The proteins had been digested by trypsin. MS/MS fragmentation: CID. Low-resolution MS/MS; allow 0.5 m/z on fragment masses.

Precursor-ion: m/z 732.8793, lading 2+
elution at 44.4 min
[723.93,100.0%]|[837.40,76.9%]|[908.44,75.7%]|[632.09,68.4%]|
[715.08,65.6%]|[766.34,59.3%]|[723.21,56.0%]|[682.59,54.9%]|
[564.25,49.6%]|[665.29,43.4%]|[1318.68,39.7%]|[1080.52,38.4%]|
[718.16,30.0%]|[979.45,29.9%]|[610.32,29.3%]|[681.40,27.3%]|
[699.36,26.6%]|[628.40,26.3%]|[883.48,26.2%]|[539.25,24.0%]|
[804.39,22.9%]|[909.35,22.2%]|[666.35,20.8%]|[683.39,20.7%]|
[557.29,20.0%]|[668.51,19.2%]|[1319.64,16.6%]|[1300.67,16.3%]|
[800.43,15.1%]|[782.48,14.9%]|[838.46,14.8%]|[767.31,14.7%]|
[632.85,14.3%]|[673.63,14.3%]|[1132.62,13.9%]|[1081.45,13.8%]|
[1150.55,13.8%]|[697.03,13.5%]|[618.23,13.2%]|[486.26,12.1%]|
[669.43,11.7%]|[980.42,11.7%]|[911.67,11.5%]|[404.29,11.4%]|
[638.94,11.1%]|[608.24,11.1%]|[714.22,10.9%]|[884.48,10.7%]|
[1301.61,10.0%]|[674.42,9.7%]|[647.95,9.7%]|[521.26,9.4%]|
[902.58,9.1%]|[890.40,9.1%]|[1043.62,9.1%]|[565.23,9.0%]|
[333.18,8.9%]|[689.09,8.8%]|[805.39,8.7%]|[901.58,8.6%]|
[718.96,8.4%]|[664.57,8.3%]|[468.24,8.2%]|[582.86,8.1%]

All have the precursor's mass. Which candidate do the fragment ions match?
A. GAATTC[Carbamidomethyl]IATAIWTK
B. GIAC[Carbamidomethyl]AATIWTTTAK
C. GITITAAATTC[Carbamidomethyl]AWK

C, i.e. GITITAAATTC[Carbamidomethyl]AWK.

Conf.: 0.99
Peak assignments:
y2 +WK	333.18
y3 +A	404.29
y4 +C[Carbamidomethyl]	564.25
y5 +T	665.29
y6 +T	766.34
y7 +A	837.40
y8 +A	908.44
y9 +A	979.45
y10 +T	1080.52
y12^2+ +TI	647.95
b5	486.26
b6 +A	557.29
b7 +A	628.40
b8 +A	699.36
b9 +T	800.43
b10 +T	901.58
b12 +C[Carbamidomethyl]A	1132.62
b13 +W	1318.68
y8-H2O	890.40
b5-H2O	468.24
b6-H2O	539.25
b7-H2O	610.32
b8-H2O	681.40
b9-H2O	782.48
b10-H2O	883.48
b13-H2O	1300.67
precursor-H2O^2+	723.93
y4 isotope	565.23
y5 isotope	666.35
y6 isotope	767.31
y7 isotope	838.46
b10-H2O isotope	884.48
y8 isotope	909.35
y9 isotope	980.42
y10 isotope	1081.45
b13-H2O isotope	1301.61
b13 isotope	1319.64